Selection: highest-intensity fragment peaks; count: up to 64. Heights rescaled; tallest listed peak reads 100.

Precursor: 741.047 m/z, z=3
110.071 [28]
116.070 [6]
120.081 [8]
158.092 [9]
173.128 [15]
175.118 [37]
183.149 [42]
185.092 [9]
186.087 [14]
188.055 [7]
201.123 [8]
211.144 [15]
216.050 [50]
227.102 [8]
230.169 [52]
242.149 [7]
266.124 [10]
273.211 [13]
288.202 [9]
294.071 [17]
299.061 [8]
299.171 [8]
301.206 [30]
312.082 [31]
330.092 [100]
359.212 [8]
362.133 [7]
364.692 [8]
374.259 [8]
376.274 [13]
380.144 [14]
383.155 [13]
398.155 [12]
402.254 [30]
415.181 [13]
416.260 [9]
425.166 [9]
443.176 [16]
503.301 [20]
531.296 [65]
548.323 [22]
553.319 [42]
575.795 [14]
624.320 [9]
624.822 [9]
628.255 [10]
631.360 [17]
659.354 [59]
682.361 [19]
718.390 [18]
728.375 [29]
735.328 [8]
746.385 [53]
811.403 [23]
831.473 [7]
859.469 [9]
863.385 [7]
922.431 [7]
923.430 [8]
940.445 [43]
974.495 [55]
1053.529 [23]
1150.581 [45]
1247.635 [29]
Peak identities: 531.296 b3, 659.354 b4, 974.495 b7, 746.385 b5, 230.169 cleaved tag, 1150.581 y9, 940.445 y7, 553.319 y4, 183.149 int(PI-28), 175.118 y1, 402.254 b2, 301.206 b1, 1247.635 y10, 728.375 b5-18, 110.071 immonium H, 1053.529 y8, 811.403 y6, 503.301 a3, 682.361 y5, 718.390 a5, 631.360 a4, 173.128 int(SL-28), 211.144 int(PI), 575.795 y9^2+, 273.211 a1, 266.124 int(HQ), 624.822 y10^2+ M+1, 416.260 y3, 158.092 y1-17, 288.202 y2, 624.320 y10^2+, 859.469 b6, 735.328 int(PIEEEH), 201.123 int(SL), 374.259 a2, 923.430 y7-18 M+1, 922.431 y7-18, 831.473 a6, 242.149 int(QL)
Rank 1: [TMT6plex]-ATEQSLDPPIEEEHQLR (confident)
Formula: C92[13C]4H154N25[15N]O34
Explained intensity: 69%
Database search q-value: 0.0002
Protein match: Centromere protein F (CENPF, P49454)
Residues: 2284-2300
Precursor neutral mass: 2220.119 Da
Stretches of unproven order: none

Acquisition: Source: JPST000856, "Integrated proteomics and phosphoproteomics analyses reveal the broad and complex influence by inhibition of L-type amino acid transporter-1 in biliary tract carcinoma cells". Taxonomy: Homo sapiens. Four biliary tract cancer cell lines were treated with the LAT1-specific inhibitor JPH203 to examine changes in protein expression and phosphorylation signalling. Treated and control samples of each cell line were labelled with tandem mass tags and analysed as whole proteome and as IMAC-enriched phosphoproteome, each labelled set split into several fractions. Recorded for this sample: strain: KKU-055; material: biliary tract cancer cells; extract: whole proteome. Cleaved with trypsin. Spectra from Q Exactive.